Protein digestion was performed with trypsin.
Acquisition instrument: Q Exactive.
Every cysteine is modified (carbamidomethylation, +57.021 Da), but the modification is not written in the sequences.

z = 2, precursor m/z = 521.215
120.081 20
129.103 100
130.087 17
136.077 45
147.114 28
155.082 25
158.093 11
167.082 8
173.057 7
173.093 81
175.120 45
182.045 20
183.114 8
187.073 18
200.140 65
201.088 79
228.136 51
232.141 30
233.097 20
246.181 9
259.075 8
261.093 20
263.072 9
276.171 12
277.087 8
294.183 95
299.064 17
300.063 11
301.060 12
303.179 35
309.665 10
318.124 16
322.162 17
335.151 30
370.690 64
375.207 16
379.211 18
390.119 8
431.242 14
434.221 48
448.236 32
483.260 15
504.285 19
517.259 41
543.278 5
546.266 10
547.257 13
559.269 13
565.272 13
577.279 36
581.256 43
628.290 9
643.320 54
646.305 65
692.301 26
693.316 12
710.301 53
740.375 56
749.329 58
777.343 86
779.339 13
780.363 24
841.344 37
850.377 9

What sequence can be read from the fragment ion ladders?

The precursor has m/z 521.215 and charge 2+, which gives a neutral mass of 1040.415 Da.

Beginning at water plus a proton (19.018), read the y ions from the C-terminus:
y1 175.120: +156.102 = R
y2 232.141: +57.021 = G
y3 303.179: +71.038 = A
y4 434.221: +131.042 = M
y5 581.256: +147.035 = M(+15.99)
y6 710.301: +129.045 = E
y7 841.344: +131.043 = M
Delta mass, final y ion to intact peptide (MH+): 200.08 = a gap (could be A + E, in either order)

Combined: [200.08 Da]MEM(ox)MAGR. These steps give only the mass of each gap.

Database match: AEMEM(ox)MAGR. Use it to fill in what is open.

- AE: calculated 200.080, observed 200.08
Calculated mass 1040.409 Da; observed 1040.415 Da.

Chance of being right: 90%
Other contenders: AEMEMM(ox)AGR - 5%
Assigned peaks, assuming the first: 158.093 -> y1-NH3, 173.093 -> a2, 175.120 -> y1, 201.088 -> b2, 232.141 -> y2, 303.179 -> y3, 434.221 -> y4, 517.259 -> y5-CH4SO, 581.256 -> y5, 646.305 -> y6-CH4SO, 710.301 -> y6, 777.343 -> y7-CH4SO, 841.344 -> y7